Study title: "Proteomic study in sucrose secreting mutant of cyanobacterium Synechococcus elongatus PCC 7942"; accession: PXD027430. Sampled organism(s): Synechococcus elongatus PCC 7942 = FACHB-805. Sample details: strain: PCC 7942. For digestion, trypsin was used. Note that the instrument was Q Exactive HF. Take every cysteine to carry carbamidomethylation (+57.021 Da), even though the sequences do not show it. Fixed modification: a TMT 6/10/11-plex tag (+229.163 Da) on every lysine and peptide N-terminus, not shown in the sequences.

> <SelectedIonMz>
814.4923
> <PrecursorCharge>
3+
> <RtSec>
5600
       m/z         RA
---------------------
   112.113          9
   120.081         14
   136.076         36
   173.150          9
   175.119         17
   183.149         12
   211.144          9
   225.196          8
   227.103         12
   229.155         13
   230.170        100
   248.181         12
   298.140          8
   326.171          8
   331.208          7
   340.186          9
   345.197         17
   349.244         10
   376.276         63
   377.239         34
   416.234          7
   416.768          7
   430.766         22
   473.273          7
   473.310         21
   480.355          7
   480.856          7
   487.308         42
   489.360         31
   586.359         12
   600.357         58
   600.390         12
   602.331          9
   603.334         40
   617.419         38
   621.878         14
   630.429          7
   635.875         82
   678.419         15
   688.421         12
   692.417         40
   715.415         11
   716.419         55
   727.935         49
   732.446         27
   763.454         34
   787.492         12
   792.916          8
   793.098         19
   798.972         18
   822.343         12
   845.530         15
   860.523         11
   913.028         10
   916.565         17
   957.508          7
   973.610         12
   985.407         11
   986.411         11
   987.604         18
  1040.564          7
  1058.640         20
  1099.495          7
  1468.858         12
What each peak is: {"376.276": "y1", "489.360": "y2", "617.419": "y3", "732.446": "y4", "845.530": "y5", "916.565": "y6", "987.604": "y7", "1058.640": "y8", "1468.858": "y12", "345.197": "b1", "416.234": "b2", "860.523": "b4", "430.766": "b4++", "973.610": "b5", "487.308": "b5++", "600.357": "b7++", "635.875": "b8++", "692.417": "b9++", "727.935": "b10++", "763.454": "b11++", "798.972": "b12++", "913.028": "b14++", "600.390": "y3-NH3", "715.415": "y4-NH3", "183.149": "internal LP-CO", "211.144": "internal LP", "227.103": "internal PE", "298.140": "internal PEA", "340.186": "internal LPE", "230.170": "whole tag"}
Peptide: DASKLPEAIAAALDQLK (prob. 0.99)
Mods: only the fixed ones; Molecular formula: C101[13C]12H192N23[15N]3O32; Calculated monoisotopic mass: 2440.4510 Da; Precursor mass error: +1.7 ppm; Cleavages seen: 14 of 16; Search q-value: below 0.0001; Precursor neutral mass: 2440.455 Da